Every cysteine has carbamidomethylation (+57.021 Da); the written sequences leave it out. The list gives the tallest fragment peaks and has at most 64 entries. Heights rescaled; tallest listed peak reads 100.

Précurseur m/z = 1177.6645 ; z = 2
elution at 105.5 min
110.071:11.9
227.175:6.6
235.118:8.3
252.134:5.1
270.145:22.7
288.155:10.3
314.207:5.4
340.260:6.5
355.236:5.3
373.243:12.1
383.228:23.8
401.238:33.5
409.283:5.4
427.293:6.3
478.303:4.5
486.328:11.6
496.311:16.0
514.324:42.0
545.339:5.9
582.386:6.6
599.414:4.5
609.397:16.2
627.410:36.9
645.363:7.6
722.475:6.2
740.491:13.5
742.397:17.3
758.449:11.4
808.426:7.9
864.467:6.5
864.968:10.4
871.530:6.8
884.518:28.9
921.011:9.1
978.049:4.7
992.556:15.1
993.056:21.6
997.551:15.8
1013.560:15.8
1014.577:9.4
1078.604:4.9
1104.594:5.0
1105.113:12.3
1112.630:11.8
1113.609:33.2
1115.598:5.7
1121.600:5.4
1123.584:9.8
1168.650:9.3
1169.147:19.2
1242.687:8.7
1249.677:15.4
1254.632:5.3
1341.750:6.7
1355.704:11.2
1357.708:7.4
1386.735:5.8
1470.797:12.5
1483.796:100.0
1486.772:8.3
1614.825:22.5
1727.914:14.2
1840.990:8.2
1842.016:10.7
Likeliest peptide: LSSLIILMPHHVEPLERLEK
Reliability: very strong
Molecular formula: C107H180N28O29S | Calculated monoisotopic mass: 2353.3192 Da | From protein: Serpin H1 (SERPINH1, P50454) | Protein positions: 264-283 | Neutral mass: 2353.314 Da | Residues whose order the peaks leave open: L1-S3, P14-E16, R17-E19
Fragment assignments:
- 1483.796: y12
- 514.324: b5
- 627.410: b6
- 401.238: b4
- 884.518: y7
- 383.228: b4-H2O
- 270.145: b3-H2O
- 1614.825: y13
- 1169.147: p-NH3++
- 742.397: y12++
- 609.397: b6-H2O
- 496.311: b5-H2O
- 1013.560: y8
- 1249.677: y10
- 1727.914: y14
- 740.491: b7
- 1470.797: b13
- 373.243: a4
- 110.071: H immonium
- 1112.630: y9
- 486.328: a5
- 864.968: y14++ iso1
- 288.155: b3
- 1168.650: p-H2O++
- 921.011: y15++
- 1242.687: b11
- 235.118: int. PH
- 1840.990: y15
- 871.530: b8
- 1341.750: b12
- 227.175: int. LI
- 340.260: int. LII
- 864.467: y14++
- 427.293: int. SLII
- 722.475: b7-H2O
- 545.339: y4
- 1386.735: y11
- 314.207: int. SLI
- 1104.594: b19++
- 599.414: a6

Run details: Species of origin: Homo sapiens. Sample conditions: material: cultured cells; method: SILAC triplex (light, medium, heavy), Q Exactive HCD DDA; mixed cell types: embryonic stem cells, embryonic stem cell-derived MSC, bone marrow-derived MSC; extract: nuclear protein fraction; fraction: 7. Peptides were generated by digestion with trypsin. Fragmentation | HCD.